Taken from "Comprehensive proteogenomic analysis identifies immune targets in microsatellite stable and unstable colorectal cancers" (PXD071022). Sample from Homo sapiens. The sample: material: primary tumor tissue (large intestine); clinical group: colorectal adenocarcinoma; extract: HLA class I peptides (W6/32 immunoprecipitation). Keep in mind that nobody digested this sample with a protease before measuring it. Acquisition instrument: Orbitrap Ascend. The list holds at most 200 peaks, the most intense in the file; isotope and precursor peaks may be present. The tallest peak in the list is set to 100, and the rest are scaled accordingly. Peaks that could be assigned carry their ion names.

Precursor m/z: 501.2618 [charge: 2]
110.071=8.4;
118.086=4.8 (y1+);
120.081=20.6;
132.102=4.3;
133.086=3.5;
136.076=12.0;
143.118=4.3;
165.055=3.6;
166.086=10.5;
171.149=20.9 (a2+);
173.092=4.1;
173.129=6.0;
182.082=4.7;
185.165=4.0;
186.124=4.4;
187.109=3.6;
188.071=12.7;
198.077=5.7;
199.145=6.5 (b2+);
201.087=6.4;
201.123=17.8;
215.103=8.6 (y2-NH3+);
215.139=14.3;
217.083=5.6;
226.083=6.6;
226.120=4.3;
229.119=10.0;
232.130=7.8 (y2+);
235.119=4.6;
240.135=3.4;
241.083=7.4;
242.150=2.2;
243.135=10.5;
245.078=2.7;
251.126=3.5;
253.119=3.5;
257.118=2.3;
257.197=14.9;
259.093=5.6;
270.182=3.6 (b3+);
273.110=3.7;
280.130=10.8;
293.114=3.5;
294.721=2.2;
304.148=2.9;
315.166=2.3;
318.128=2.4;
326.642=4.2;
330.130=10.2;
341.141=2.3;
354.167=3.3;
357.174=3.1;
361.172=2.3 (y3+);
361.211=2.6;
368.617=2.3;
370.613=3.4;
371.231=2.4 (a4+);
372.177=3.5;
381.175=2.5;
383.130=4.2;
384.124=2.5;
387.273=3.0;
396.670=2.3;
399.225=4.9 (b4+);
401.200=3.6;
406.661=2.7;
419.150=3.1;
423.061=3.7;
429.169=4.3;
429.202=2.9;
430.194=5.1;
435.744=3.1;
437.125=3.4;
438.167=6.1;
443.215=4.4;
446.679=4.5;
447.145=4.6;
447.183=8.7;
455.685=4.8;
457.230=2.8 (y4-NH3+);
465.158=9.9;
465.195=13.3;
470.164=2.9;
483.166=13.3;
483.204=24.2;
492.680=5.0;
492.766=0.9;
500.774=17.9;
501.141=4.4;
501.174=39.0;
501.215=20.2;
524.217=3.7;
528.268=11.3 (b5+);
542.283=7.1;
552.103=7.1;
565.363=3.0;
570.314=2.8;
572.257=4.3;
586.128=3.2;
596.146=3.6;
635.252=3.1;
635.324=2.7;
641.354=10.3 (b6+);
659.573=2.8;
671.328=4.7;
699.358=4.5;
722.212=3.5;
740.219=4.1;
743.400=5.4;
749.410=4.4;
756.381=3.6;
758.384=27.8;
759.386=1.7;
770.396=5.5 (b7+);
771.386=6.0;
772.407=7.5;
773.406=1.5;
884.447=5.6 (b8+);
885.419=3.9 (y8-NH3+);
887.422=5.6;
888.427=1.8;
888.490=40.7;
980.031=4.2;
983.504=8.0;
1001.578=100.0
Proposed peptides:
#1 VVAEELENV - 90%
Modified residues: none; Chemical formula: C43H72N10O17; Error: +1.4 ppm; Matched intensity: 11%; Bonds covered: 7 of 8; Source protein: F-box only protein 22 (FBXO22, Q8NEZ5); Location: 87-95; Measured neutral mass: 1000.509 Da; Order taken from the database: none